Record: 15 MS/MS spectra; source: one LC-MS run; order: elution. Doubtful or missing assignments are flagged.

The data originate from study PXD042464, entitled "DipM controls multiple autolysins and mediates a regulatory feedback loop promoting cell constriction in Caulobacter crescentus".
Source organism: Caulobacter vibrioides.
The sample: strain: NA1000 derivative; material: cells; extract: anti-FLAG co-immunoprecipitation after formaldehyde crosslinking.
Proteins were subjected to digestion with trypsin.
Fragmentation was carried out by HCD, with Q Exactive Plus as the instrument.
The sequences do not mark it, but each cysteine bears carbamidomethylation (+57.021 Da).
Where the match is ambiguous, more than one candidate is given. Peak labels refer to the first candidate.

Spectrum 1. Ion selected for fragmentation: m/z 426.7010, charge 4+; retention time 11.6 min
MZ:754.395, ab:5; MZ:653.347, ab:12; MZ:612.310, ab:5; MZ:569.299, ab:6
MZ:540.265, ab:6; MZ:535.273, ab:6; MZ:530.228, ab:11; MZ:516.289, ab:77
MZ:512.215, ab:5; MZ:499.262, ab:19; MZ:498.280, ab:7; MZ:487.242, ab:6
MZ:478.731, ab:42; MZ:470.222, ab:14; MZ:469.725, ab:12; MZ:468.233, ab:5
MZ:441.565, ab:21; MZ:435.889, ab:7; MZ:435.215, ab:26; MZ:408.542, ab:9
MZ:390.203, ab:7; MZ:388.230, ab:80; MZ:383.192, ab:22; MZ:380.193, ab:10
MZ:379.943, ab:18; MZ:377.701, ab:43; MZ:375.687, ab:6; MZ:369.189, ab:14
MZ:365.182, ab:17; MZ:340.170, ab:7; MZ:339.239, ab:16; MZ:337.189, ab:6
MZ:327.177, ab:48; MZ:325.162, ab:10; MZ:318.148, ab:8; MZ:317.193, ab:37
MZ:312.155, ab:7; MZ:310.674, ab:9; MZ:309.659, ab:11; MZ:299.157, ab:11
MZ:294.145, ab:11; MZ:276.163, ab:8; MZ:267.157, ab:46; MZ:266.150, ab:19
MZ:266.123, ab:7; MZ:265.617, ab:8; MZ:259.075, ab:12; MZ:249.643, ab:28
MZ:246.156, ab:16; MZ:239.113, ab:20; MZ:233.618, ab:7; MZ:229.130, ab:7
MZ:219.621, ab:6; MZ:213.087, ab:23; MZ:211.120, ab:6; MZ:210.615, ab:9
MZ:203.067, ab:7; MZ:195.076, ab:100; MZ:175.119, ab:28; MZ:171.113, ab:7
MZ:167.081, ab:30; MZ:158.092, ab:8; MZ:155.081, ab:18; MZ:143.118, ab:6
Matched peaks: -
Ranking: none found

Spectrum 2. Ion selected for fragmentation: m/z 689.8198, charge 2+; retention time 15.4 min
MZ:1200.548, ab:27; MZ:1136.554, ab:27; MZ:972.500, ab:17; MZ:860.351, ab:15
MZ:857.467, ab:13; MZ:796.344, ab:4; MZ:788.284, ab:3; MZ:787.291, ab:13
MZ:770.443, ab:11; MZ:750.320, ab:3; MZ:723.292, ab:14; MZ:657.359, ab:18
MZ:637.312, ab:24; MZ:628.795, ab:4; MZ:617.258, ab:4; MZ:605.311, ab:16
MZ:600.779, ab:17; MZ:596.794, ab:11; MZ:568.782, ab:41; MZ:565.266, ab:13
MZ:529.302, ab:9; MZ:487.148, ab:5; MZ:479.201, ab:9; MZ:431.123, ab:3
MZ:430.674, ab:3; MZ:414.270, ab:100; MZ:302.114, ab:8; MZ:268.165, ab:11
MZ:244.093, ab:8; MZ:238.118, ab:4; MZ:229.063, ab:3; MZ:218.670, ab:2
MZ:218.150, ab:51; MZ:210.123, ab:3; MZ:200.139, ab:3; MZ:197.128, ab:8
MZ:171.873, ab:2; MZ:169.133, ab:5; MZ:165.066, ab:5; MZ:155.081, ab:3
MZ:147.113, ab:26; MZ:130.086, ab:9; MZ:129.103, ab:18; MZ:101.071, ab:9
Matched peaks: -
Ranking: no confident match

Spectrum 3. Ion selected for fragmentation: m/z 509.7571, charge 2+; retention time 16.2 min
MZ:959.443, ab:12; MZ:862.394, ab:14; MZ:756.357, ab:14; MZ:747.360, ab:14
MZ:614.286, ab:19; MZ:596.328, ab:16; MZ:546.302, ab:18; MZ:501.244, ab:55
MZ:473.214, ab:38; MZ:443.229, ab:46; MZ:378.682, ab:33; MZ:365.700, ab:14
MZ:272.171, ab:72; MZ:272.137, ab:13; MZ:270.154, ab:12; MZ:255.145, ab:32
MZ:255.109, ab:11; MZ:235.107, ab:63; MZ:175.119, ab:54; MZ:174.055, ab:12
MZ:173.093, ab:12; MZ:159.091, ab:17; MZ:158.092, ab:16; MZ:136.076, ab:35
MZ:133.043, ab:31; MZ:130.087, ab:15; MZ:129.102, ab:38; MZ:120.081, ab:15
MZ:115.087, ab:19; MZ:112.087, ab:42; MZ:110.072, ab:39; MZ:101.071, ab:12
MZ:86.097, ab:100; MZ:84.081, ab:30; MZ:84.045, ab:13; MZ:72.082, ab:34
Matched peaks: -
Ranking: unidentified

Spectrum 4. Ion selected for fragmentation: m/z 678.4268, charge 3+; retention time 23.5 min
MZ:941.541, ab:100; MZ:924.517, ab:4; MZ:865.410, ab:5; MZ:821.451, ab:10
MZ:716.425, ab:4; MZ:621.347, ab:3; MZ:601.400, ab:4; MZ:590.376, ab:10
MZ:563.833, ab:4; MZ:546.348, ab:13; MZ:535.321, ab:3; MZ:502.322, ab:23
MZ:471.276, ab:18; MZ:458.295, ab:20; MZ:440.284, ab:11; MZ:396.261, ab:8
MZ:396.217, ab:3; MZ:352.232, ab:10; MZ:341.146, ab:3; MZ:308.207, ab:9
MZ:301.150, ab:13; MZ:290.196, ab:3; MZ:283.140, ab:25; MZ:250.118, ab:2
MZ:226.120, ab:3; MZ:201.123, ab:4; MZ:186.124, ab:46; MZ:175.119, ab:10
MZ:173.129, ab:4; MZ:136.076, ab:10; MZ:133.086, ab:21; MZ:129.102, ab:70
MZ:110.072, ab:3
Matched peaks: -
Ranking: no peptide assigned

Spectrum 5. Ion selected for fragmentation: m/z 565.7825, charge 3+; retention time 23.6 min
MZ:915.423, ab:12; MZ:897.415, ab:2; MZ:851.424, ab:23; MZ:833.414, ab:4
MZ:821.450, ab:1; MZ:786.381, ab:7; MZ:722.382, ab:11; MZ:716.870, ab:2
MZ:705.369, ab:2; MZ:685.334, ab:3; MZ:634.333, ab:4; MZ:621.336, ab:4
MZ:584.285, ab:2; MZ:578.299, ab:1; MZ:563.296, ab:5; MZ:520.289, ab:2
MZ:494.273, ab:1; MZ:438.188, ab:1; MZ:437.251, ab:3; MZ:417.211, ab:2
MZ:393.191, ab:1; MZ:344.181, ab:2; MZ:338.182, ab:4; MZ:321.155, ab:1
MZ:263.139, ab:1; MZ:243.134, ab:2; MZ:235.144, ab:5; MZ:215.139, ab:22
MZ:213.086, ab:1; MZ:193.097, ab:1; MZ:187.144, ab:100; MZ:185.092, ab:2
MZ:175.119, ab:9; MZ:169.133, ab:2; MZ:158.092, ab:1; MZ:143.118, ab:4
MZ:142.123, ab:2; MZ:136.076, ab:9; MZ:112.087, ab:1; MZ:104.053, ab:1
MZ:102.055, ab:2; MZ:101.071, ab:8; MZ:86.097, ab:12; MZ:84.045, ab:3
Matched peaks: -
Ranking: not identified
A peptide near this m/z would explain some peaks: TLETTM(+15.99)VYR/2 at m/z 565.28, with y1 (175.119); b2 (215.139); y2 (338.182); b3 (344.181); y3 (437.251); y4 (584.285); y5 (685.334); y6 (786.381); y7 (915.423)

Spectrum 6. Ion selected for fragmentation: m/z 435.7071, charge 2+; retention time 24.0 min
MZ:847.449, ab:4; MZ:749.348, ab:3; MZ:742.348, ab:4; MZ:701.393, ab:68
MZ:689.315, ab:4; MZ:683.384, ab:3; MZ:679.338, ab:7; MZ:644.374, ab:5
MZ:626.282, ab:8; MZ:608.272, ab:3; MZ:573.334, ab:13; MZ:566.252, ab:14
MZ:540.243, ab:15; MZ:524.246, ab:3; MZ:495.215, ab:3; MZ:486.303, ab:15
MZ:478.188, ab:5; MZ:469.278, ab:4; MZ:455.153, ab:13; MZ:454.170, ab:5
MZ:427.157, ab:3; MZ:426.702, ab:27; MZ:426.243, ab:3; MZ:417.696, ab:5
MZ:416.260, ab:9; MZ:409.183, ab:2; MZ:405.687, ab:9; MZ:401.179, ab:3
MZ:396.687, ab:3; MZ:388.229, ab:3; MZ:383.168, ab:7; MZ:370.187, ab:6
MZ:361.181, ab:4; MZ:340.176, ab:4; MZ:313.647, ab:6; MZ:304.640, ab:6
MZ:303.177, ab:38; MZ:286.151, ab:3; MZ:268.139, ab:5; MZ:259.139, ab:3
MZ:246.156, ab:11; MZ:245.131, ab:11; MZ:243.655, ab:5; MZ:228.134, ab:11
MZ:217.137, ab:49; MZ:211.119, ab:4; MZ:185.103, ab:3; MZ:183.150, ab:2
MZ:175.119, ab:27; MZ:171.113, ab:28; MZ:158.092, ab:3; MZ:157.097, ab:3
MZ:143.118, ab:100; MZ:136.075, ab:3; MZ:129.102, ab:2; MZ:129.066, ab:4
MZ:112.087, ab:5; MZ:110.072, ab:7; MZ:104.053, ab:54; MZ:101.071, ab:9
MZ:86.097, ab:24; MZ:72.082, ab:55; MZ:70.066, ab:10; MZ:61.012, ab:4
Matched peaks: -
Ranking: unassigned

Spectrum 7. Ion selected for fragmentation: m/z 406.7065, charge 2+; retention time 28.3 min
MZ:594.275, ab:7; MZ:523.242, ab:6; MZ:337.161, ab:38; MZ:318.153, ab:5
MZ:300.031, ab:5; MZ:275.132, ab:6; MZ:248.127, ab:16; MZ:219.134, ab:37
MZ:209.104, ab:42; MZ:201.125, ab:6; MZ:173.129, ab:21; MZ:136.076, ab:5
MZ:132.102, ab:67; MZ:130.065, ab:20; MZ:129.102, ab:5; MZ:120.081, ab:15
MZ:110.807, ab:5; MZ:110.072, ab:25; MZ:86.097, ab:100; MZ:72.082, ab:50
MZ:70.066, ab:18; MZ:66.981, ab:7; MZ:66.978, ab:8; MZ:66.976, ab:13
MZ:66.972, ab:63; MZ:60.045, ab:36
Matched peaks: -
Ranking: no confident match

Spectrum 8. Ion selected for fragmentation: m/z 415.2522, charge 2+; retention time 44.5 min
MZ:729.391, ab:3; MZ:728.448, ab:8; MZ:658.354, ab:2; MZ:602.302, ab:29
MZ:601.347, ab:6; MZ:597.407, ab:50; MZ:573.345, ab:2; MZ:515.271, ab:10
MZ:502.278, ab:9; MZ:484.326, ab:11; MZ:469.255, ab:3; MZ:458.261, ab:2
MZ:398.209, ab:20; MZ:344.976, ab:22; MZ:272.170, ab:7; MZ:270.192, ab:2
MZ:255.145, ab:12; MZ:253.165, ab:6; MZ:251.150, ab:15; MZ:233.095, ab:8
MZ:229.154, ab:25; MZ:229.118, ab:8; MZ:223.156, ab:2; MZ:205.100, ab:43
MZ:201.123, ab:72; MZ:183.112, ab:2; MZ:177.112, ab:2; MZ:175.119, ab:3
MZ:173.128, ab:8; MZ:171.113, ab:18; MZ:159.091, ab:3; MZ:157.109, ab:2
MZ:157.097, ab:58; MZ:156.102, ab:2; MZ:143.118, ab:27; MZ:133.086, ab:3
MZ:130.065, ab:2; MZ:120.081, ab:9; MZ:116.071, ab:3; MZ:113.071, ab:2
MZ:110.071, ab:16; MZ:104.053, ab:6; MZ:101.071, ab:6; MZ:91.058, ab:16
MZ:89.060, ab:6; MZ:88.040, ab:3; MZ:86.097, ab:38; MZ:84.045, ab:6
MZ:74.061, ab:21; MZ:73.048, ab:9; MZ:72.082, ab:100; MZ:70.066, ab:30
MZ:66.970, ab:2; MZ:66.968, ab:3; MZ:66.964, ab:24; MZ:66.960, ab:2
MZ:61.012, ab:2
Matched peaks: -
Ranking: none found

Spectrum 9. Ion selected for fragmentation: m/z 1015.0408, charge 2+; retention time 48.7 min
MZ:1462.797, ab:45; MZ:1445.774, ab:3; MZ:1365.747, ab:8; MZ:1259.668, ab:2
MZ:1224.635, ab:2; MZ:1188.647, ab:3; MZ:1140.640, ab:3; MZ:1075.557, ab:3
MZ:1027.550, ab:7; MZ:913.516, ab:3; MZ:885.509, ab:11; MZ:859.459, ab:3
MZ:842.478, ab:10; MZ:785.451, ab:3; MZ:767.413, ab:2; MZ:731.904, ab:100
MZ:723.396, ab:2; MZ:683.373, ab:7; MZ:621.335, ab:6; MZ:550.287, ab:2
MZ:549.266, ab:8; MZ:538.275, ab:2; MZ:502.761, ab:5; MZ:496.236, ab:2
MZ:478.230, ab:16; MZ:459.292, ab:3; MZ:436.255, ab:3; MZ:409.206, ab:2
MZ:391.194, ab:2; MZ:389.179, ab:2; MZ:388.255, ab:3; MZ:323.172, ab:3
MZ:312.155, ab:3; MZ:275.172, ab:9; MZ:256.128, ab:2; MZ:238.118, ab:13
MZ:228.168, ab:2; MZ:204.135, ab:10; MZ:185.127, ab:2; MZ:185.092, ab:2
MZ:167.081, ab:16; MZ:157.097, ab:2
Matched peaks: -
Ranking: no peptide assigned

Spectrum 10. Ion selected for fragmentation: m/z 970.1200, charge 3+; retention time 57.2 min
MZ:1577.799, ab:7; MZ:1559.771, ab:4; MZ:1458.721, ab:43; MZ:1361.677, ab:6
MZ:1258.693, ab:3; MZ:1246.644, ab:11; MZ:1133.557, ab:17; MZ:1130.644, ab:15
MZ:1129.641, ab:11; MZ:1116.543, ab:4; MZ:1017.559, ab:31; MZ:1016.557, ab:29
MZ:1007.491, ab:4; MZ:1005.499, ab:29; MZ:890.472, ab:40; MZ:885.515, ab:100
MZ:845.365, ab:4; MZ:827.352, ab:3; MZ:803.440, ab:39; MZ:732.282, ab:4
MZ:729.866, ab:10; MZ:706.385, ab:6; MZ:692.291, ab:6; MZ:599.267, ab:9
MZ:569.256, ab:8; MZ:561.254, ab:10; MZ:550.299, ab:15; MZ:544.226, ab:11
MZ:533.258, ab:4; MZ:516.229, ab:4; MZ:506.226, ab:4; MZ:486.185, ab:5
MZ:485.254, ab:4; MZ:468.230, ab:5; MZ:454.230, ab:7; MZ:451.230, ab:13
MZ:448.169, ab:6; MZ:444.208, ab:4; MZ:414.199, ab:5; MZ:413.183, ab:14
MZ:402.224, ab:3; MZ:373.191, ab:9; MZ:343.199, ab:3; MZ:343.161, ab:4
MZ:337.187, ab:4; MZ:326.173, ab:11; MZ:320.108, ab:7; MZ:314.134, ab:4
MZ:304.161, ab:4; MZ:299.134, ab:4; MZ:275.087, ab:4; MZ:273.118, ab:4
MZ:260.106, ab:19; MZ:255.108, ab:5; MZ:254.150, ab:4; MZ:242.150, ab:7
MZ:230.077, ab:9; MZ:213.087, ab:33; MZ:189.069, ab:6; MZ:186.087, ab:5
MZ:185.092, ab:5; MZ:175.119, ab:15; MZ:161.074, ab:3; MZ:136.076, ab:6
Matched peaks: -
Ranking: none found
A peptide near this m/z would explain some peaks: ANSASANDLYNNLTPDLQDSPGVVFER/3 at m/z 969.80, with y1 (175.119); b2 (186.087); b3 (273.118); y2 (304.161); y3 (451.230); y4 (550.299); y6 (706.385); y7 (803.440); y8 (890.472); y9 (1005.499); y10 (1133.557); y11 (1246.644); y12 (1361.677); y13 (1458.721); y14 (1559.771)

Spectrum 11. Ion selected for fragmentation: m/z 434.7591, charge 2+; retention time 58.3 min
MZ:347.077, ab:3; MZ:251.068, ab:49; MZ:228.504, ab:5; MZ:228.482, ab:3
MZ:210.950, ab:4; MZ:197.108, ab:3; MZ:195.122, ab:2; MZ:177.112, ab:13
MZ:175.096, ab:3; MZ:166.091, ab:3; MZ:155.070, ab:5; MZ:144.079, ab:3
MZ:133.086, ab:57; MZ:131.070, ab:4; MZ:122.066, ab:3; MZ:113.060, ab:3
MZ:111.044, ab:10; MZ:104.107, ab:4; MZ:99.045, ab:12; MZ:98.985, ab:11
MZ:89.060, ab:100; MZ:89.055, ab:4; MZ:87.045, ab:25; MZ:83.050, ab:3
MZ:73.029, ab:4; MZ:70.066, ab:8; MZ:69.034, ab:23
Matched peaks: -
Ranking: unidentified

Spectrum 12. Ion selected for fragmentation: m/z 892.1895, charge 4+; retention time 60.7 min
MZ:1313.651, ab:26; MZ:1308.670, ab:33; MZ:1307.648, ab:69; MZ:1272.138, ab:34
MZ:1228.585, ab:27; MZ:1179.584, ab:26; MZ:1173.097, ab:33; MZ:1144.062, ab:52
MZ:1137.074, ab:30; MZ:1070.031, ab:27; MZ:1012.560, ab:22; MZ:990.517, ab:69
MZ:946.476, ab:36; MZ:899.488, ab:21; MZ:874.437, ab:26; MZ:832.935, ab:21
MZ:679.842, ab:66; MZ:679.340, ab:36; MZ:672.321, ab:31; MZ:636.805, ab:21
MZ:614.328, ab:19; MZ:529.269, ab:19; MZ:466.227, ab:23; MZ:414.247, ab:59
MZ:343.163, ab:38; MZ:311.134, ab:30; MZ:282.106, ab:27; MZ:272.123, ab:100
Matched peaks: -
Ranking: unknown

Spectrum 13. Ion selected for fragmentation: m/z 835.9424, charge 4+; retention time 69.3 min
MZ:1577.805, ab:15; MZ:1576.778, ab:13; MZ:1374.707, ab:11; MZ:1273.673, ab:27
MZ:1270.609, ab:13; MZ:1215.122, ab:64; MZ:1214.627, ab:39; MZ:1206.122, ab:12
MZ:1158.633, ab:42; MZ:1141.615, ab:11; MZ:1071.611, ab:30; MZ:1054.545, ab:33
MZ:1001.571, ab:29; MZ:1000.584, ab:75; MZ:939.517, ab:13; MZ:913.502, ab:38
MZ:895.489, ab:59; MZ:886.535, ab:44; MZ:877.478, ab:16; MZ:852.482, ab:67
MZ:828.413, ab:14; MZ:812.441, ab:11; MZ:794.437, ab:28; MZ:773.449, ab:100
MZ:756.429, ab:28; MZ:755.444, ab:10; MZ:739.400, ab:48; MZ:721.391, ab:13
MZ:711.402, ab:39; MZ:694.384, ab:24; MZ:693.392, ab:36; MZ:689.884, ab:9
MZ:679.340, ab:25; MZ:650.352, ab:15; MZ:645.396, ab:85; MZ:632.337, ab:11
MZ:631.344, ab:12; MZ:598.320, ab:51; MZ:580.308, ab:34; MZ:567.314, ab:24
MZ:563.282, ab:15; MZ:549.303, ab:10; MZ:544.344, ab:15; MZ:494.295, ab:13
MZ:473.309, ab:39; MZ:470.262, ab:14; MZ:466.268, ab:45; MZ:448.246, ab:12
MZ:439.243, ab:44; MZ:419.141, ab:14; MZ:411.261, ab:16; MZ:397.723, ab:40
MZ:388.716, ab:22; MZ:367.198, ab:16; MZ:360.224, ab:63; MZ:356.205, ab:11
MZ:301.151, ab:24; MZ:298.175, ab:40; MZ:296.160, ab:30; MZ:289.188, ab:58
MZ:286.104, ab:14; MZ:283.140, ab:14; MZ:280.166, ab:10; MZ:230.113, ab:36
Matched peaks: -
Ranking: no peptide assigned

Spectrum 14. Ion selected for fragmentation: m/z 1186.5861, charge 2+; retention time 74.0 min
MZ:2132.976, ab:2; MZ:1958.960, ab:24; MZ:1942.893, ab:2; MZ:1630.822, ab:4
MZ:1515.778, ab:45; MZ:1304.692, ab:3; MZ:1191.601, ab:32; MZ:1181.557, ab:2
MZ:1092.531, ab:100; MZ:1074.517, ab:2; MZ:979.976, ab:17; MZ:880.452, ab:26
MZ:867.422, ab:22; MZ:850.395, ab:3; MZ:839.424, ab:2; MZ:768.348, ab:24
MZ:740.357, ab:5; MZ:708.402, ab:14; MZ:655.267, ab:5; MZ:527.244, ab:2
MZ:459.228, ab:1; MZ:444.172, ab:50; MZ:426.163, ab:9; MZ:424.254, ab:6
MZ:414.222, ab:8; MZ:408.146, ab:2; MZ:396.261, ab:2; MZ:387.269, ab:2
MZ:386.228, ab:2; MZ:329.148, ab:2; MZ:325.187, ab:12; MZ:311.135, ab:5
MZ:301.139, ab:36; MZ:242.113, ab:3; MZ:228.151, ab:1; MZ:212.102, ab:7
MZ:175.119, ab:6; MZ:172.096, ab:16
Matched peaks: -
Ranking: unassigned

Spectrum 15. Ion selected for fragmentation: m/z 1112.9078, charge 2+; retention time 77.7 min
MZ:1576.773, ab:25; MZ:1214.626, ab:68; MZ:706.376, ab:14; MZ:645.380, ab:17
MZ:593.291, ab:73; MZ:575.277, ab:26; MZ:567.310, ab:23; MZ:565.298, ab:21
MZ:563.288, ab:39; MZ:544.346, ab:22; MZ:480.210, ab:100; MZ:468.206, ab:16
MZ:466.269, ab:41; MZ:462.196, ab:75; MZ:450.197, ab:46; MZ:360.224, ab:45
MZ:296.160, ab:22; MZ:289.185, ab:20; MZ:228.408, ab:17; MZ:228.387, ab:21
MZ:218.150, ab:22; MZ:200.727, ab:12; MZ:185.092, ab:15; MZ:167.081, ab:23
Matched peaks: -
Ranking: no reliable match